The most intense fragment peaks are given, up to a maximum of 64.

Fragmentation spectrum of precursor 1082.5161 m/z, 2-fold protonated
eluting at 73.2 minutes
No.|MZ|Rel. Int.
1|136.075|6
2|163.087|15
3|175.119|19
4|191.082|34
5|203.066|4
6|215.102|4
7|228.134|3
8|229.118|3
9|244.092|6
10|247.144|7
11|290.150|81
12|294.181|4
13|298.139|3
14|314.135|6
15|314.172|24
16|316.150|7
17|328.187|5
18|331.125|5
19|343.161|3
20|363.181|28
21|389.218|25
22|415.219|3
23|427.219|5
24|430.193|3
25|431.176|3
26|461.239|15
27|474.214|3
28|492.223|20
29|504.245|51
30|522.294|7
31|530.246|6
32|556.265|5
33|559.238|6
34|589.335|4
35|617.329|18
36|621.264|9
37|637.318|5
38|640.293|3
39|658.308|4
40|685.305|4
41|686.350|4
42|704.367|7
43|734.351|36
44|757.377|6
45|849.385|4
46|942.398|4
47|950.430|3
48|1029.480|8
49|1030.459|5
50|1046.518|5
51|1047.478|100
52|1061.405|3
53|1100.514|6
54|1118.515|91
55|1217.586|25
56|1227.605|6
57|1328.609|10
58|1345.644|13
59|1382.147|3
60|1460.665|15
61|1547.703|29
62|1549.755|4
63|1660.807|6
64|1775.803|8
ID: (+43.01)-FVVDLSDQVAPTDIEEGMR (99%)
Molecular formula: C92H146N24O34S | Monoisotopic mass: 2163.0154 Da | Precursor mass error: +1.0 ppm | Cleavages seen: 17 of 18 | Neutral mass: 2163.018 Da | Residues the ladder does not order: G17-M18
Assignments:
1047.478,y9
1118.515,y10
290.150,b2
504.245,b4
734.351,y6
191.082,b1
1547.703,y14
363.181,y3
1217.586,y11
389.218,b3
314.172,VVD internal
492.223,y4
175.119,y1
617.329,b5
163.087,a1
1460.665,y13
1345.644,y12
1328.609,y12-NH3
621.264,y5
1775.803,y16
1029.480,b9-NH3
704.367,b6
316.150,DLS internal
244.092,DQ internal
314.135,PTD internal
328.187,VDL internal
556.265,PTDIE internal
331.125,SDQ internal
1046.518,b9
427.219,PTDI internal
1030.459,y9-NH3
849.385,y7
203.066,SD internal
686.350,b6-H2O
685.305,PTDIEE internal
215.102,VD internal
589.335,a5
474.214,y4-H2O
415.219,VDLS internal
298.139,DLS-H2O internal
431.176,DLSD internal
950.430,y8
430.193,SDQV internal
229.118,DL internal
343.161,DQV internal
228.134,QV internal

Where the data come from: The specimen is from Homo sapiens. Sample details: clinical group: histologically normal; time: adult; material: monocytes; extract: basic reversed-phase peptide fractionation; method: basic reversed-phase fractionation, LTQ Orbitrap Elite; fraction: 08. The protease here was trypsin. The peptide ions were fragmented by HCD.